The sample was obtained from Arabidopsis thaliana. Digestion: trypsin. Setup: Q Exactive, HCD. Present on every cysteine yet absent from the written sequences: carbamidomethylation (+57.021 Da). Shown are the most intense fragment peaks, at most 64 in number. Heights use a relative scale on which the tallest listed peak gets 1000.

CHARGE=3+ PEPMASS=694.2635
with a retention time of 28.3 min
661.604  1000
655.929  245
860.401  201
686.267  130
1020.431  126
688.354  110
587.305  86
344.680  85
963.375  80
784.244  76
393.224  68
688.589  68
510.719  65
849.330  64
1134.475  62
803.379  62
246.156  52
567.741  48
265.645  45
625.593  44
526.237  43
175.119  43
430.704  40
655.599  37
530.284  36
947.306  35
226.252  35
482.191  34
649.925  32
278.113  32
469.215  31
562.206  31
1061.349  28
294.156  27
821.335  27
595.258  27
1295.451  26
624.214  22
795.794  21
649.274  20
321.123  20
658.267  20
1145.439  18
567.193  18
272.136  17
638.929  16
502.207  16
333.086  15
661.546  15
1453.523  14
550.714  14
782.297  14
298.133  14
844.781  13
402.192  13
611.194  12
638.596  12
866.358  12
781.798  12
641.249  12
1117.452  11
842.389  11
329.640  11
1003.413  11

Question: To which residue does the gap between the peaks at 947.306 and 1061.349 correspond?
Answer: The residue mass of asparagine (N) is 114.043, which matches the gap of 114.043.

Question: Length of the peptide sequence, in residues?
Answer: 18 residues.

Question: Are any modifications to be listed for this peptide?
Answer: Yes - phosphorylation on S1.

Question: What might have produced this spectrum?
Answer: S[+79.9663]RGGEGCYNCGDTGHFAR, probability 0.99

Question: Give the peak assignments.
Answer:
mz,ion
175.119,y1
246.156,y2
265.645,y4(2+)
278.113,internal-YN
294.156,y5(2+)
333.086,internal-CGD
344.680,y6(2+)
393.224,y3
402.192,y7(2+)
430.704,y8(2+)
469.215,b5-98
482.191,b9-98(2+)
502.207,y9-17(2+)
510.719,y9(2+)
526.237,b6-98
530.284,y4
562.206,b10-98(2+)
567.193,b5
567.741,y10(2+)
587.305,y5
611.194,b10(2+)
624.214,b6
638.596,y17(3+)
638.929,y17(3+) isotope
649.274,y11(2+)
661.604,p-98(3+)
686.267,b7-98
688.354,y6
688.589,p-17(3+)
784.244,b7
795.794,b15-98(2+)
803.379,y7
842.389,y8-18
844.781,b15(2+)
849.330,b8-98
860.401,y8
947.306,b8
963.375,b9-98
1003.413,y9-17
1020.431,y9
1061.349,b9
1117.452,y10-17
1134.475,y10
1295.451,b12-98
1453.523,b14-98